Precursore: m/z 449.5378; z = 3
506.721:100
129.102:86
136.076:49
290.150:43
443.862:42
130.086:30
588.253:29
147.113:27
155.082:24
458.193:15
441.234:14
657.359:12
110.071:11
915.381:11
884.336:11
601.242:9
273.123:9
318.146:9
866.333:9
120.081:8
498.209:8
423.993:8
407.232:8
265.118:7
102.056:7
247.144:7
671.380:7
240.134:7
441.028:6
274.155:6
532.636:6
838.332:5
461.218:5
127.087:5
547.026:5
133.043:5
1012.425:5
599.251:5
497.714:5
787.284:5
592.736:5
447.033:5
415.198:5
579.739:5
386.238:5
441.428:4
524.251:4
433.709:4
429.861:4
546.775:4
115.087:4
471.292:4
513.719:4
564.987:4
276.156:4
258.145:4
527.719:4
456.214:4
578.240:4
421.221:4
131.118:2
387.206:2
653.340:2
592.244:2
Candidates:
1) [Carbamyl]-KYPC[Carbamidomethyl]RYC[Carbamidomethyl]EK (confidence 0.99)
Calculated mass: 1345.5907 Da; Explained intensity: 61%; Cleavages seen: 7 of 8; Residues the ladder does not order: C4-R5
Peak annotations:
506.721:100 "y7(2+)"
129.102:86 "y1-H2O"
136.076:49 "imm Y"
290.150:43 "n/a"
443.862:42 "parent-NH3(3+)"
130.086:30 "y1-NH3"
588.253:29 "y8(2+)"
147.113:27 "y1"
155.082:24 "n/a"
458.193:15 "y6(2+)"
441.234:14 "n/a"
657.359:12 "n/a"
110.071:11 "n/a"
915.381:11 "y6"
884.336:11 "n/a"
601.242:9 "n/a"
273.123:9 "n/a"
318.146:9 "b2-NH3"
866.333:9 "internal-PC[Carbamidomethyl]RYC[Carbamidomethyl]E"
120.081:8 "n/a"
498.209:8 "y7-NH3(2+)"
423.993:8 "n/a"
407.232:8 "n/a"
265.118:7 "n/a"
102.056:7 "imm E"
247.144:7 "n/a"
671.380:7 "n/a"
240.134:7 "n/a"
441.028:6 "n/a"
274.155:6 "n/a"
532.636:6 "n/a"
838.332:5 "n/a"
461.218:5 "n/a"
127.087:5 "n/a"
547.026:5 "n/a"
133.043:5 "imm C(cam)"
1012.425:5 "y7"
599.251:5 "y4"
497.714:5 "y7-H2O(2+)"
787.284:5 "n/a"
592.736:5 "n/a"
447.033:5 "n/a"
415.198:5 "b3-NH3"
579.739:5 "y8-NH3(2+)"
386.238:5 "n/a"
441.428:4 "n/a"
524.251:4 "n/a"
433.709:4 "n/a"
429.861:4 "n/a"
546.775:4 "n/a"
115.087:4 "n/a"
471.292:4 "n/a"
513.719:4 "n/a"
564.987:4 "n/a"
276.156:4 "y2"
258.145:4 "y2-H2O"
527.719:4 "b7-NH3(2+)"
456.214:4 "b6(2+)"
578.240:4 "n/a"
421.221:4 "n/a"
131.118:2 "n/a"
387.206:2 "n/a"
653.340:2 "n/a"
592.244:2 "n/a"

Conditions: The specimen is from Homo sapiens. Sample details: strain: U2OS; treatment: hydroxyurea; time: 24 h; extract: His10-SUMO-2 conjugate purification (denaturing). Peptides were generated by digestion with trypsin. Which fragmentation method? HCD.